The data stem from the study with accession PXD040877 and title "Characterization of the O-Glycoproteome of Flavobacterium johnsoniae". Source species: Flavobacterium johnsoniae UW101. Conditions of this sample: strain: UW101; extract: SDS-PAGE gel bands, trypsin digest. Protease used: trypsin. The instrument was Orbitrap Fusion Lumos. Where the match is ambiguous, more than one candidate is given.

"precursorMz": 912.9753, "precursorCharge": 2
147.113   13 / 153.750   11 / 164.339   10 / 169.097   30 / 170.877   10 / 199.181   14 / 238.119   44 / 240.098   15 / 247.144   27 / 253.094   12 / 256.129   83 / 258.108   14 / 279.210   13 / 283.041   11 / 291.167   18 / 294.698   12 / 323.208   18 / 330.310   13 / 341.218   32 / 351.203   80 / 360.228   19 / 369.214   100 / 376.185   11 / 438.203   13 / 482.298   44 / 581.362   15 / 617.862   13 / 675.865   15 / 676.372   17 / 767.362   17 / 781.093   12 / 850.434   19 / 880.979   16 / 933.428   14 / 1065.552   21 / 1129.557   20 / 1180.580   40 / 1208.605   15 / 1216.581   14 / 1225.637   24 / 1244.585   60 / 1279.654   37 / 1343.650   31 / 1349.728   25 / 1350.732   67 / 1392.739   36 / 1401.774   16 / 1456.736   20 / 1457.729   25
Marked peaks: b4+ 369.214, b3+ 256.129, b4-H2O+ 351.203, y11+ 1244.585, b3-H2O+ 238.119, b5+ 482.298, y11-CH4SO+ 1180.580, y12-CH4SO+ 1279.654, y13-CH4SO+ 1392.739, a4+ 341.218, y12+ 1343.650, b2+ 169.097, y13+ isotope 1457.729, y10-CH4SO+ 1065.552, y10+ 1129.557, y13+ 1456.736, y8-CH4SO+ 850.434, y3+ 291.167, y7+ 767.362, prec-CH4SO++ 880.979, b6+ 581.362, y4+ 438.203, y1+ 147.113
Hits:
1) (+26)-AASILVDSKFESIM(ox)GSK	high
Mods: an acetaldehyde adduct on the N-terminus and oxidation on M14
Calculated mass: 1823.9339 Da
Explained intensity: 65%
Backbone bonds with an ion: 10 of 16
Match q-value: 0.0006
Measured neutral mass: 1823.936 Da
Order taken from the database: A1-A2, S8-F10, E11-I13, G15-S16